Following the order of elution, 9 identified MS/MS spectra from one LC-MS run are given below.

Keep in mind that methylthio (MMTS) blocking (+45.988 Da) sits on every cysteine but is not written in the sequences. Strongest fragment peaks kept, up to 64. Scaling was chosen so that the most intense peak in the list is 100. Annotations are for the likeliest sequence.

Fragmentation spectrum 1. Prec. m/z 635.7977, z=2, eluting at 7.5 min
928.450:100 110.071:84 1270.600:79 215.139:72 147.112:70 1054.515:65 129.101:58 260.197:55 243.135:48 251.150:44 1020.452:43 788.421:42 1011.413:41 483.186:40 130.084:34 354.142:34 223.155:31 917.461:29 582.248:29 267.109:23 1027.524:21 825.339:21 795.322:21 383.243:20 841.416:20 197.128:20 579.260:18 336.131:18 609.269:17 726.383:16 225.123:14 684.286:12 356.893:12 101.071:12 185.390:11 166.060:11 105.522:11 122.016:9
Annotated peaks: y_1 +K (147.112); y_2 +L (260.197); y_7 (788.421); y_8 +E (917.461); y_9 +H (1054.515); b_3 +SEH (354.142); b_4 +E (483.186); b_5 +V (582.248); b_7 +QD (825.339); b_9 +AD (1011.413); y_1-H2O (129.101); y_1-NH3 (130.084); b_3-H2O (336.131); parent (1270.600); int EH (267.109); Q immonium (101.071); H immonium (110.071)
Proposed sequence: SEHEVQDADLK
Probability: 0.99
Elemental formula: C52H83N15O22
Calculated mass: 1269.5837 Da

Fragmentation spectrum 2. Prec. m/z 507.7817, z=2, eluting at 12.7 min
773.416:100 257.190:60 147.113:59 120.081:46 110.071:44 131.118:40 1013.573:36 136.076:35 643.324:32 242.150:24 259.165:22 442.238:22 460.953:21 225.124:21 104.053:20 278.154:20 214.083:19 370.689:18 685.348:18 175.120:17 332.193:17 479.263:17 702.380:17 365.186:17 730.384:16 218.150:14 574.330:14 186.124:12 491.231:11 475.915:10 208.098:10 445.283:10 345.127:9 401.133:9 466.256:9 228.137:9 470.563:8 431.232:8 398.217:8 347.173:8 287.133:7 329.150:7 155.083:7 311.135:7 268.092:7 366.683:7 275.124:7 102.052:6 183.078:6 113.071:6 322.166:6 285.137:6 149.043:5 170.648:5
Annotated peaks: y_1 +K (147.113); y_2 +A (218.150); y_3 +N (332.193); y_4 +L (445.283); y_6 +QE (702.380); y_7 +A (773.416); b_2 +LQ (242.150); y_6-NH3 (685.348); y_8-H2O 2+ (442.238); b_2-NH3 (225.124)
Proposed sequence: LQAQELNAK
Probability: 0.99
Elemental formula: C43H75N13O15
Calculated mass: 1013.5506 Da

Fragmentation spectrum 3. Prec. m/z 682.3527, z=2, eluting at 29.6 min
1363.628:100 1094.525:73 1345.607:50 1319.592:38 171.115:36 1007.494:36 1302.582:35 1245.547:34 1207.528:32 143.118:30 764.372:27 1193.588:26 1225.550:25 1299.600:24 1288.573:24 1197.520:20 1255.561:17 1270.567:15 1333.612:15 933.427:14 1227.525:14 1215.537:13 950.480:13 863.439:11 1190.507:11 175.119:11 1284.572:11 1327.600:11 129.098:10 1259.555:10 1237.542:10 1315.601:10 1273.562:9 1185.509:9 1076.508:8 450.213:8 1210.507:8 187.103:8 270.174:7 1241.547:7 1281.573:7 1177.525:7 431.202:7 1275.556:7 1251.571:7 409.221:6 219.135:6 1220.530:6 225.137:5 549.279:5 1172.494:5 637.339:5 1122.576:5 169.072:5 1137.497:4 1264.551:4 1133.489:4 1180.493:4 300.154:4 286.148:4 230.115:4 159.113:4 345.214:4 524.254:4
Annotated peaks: y_1 +R (175.119); y_4 +MGS (450.213); y_5 +V (549.279); y_7 +NT (764.372); y_8 +V (863.439); y_9 +S (950.480); y_10 +G (1007.494); y_11 +S (1094.525); y_12 +V (1193.588); b_2 +AV (171.115); y_11-H2O (1076.508); a_2 (143.118)
Proposed sequence: AVVSGSVNTVMGSR
Probability: 0.99
Elemental formula: C55H98N18O20S
Calculated mass: 1362.6925 Da

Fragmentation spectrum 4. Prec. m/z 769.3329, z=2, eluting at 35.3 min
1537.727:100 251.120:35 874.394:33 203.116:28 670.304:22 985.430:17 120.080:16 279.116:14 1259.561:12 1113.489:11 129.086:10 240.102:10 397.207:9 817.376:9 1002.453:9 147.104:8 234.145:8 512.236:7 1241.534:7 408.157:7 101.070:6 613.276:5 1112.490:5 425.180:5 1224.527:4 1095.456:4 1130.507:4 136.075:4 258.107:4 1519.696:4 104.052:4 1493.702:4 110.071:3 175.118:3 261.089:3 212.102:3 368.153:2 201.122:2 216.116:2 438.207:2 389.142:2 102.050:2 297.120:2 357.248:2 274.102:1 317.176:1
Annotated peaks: y_2 +SK (234.145); y_3 +Y (397.207); y_4 +D (512.236); y_5 +T (613.276); y_6 +G (670.304); y_7 +F (817.376); y_8 +G (874.394); y_9 +Q (1002.453); y_10 +Q (1130.507); y_11 +E (1259.561); b_2 +FM (279.116); b_3 +E (408.157); y_9-NH3 (985.430); y_10-H2O (1112.490); y_10-NH3 (1113.489); y_11-H2O (1241.534); a_2 (251.120); int EQ (258.107); int ME (261.089); int GTD (274.102); Q immonium (101.070); M immonium (104.052); F immonium (120.080); Y immonium (136.075)
Proposed sequence: FMEQQGFGTDYSK
Probability: 0.99
Elemental formula: C68H96N16O23S
Calculated mass: 1536.6555 Da

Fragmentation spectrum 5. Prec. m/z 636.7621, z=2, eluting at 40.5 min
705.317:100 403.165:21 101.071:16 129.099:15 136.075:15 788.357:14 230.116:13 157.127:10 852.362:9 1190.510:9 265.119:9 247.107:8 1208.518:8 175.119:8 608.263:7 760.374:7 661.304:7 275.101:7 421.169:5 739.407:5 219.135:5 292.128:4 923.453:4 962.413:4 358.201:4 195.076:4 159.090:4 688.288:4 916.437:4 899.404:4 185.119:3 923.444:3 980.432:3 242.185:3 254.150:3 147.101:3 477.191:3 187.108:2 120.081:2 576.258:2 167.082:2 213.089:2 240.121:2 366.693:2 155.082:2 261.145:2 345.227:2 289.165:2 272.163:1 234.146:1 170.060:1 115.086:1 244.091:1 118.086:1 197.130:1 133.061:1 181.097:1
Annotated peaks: y_1 +R (175.119); y_3 +VA (345.227); y_6 +GGC (608.263); y_7 +P (705.317); y_8 +M(+15.99) (852.362); b_3 +EYQ (421.169); y_4-NH3 (477.191); y_7-NH3 (688.288); y_8-CH4SO (788.357); b_2-H2O (275.101); b_3-H2O (403.165); a_2 (265.119); int PG (155.082); int YQ (292.128); Q immonium (101.071); Y immonium (136.075)
Proposed sequence: EYQM(+15.99)PGGCVAR
Probability: 0.99
Elemental formula: C51H81N15O17S3
Calculated mass: 1271.5097 Da

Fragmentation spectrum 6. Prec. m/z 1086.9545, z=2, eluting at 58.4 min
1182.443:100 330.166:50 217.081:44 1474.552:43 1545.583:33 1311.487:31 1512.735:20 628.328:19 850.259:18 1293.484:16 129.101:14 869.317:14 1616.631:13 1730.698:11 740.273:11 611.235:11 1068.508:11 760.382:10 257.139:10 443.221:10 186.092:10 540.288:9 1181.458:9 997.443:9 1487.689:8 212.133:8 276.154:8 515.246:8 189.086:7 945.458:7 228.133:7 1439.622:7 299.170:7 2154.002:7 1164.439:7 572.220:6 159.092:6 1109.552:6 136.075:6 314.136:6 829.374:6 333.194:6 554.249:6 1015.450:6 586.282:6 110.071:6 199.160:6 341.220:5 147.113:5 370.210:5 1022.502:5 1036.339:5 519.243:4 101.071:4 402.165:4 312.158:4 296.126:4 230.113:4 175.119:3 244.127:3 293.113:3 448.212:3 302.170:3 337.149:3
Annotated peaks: y_1 +K (147.113); y_2 +W (333.194); y_4 +CE (611.235); y_5 +E (740.273); y_6 +E (869.317); y_9 +PTD (1182.443); y_10 +E (1311.487); y_11 +Y (1474.552); y_12 +A (1545.583); y_13 +A (1616.631); b_2 +SE (217.081); b_3 +I (330.166); b_6 +INA (628.328); y_1-H2O (129.101); y_9-H2O (1164.439); y_10-H2O (1293.484); b_3-H2O (312.158); a_2 (189.086); a_3 (302.170); int IN (228.133); int YE (293.113); int PTD-H2O (296.126); int INA (299.170); int PTD (314.136); int IIN (341.220); int INAA (370.210); int PTDEE (572.220); Y immonium (136.075); W immonium (159.092)
Proposed sequence: SEIINAAYEPTDEECEWK
Probability: 0.99
Elemental formula: C93H137N21O35S2
Calculated mass: 2171.9027 Da

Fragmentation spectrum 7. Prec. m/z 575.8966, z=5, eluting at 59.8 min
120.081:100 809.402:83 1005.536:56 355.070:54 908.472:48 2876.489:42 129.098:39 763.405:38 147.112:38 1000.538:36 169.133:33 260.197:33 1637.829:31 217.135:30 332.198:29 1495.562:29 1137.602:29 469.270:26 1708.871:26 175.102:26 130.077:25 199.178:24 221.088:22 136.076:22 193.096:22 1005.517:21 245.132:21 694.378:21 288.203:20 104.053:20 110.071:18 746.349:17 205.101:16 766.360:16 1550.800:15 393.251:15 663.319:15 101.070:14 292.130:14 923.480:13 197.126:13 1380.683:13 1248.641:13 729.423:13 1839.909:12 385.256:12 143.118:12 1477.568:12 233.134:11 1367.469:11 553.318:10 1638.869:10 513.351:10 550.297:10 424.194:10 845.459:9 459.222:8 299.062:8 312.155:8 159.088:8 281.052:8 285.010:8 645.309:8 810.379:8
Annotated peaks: y_2 +LR (288.203); y_3 +P (385.256); y_4 +K (513.351); y_6 +SE (729.423); y_9 +GVD (1000.538); y_10 +H (1137.602); y_12 +DQ (1380.683); y_14 +GL (1550.800); y_15 +S (1637.829); y_16 +A (1708.871); y_17 +M (1839.909); b_4 (424.194); b_7 +PAA (663.319); b_8 +F (810.379); b_9 +L (923.480); y_11-NH3 (1248.641); b_7-H2O (645.309); int AFL (332.198); Q immonium (101.070); M immonium (104.053); H immonium (110.071); F immonium (120.081)
Proposed sequence: GHQTPAAFLLMASGLDQHGVDSEKPLR
Probability: 0.99
Elemental formula: C125H199N37O39S
Calculated mass: 2874.4447 Da

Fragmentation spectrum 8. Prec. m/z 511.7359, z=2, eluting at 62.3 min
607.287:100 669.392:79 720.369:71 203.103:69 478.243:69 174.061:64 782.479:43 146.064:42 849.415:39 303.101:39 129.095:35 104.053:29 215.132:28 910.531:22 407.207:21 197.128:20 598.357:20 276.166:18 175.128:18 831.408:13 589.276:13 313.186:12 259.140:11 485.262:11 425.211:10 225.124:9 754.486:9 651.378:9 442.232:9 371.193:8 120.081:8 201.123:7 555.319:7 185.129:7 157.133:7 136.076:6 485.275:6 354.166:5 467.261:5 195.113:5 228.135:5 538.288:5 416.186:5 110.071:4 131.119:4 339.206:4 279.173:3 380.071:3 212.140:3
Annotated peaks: y_2 +TR (276.166); y_3 +M (407.207); y_4 +A (478.243); y_5 +E (607.287); y_6 +L (720.369); y_7 +E (849.415); y_7 2+ (425.211); b_1 +(+42.01)-M (174.061); b_2 +E (303.101); b_3 +L (416.186); y_2-NH3 (259.140); y_5-H2O (589.276); y_7-H2O (831.408); a_1 (146.064); M immonium (104.053)
Proposed sequence: (+42.01)-MELEAMTR
Probability: 0.99
Elemental formula: C41H71N11O15S2
Calculated mass: 1021.4573 Da

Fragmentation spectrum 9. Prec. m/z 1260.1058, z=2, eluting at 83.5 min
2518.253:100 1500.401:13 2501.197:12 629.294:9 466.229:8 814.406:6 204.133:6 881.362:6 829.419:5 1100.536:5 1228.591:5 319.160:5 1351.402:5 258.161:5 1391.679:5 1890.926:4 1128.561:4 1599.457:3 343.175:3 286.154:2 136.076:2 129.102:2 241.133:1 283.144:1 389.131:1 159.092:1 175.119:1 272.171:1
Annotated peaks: y_2 +GK (204.133); y_3 +D (319.160); y_4 +F (466.229); y_5 +Y (629.294); y_7 +SL (829.419); y_10 +GLE (1128.561); b_3 +RAD (343.175); b_8 (814.406); b_11 +SAQ (1100.536); b_12 +Q (1228.591); b_13 +Y (1391.679); b_18 (1890.926); y_1-H2O (129.102); Y immonium (136.076)
Proposed sequence: RADEGVSVSAQQYGLESLYFDGK
Probability: 0.90
Elemental formula: C110H167N29O39
Calculated mass: 2518.1976 Da

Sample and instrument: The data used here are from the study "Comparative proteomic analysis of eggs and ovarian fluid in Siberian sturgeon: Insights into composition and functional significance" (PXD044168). Origin (species): Acipenser baerii. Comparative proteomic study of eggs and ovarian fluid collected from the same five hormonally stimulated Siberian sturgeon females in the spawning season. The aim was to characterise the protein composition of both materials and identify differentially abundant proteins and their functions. Enzyme: trypsin. Measured on Orbitrap Exploris 480.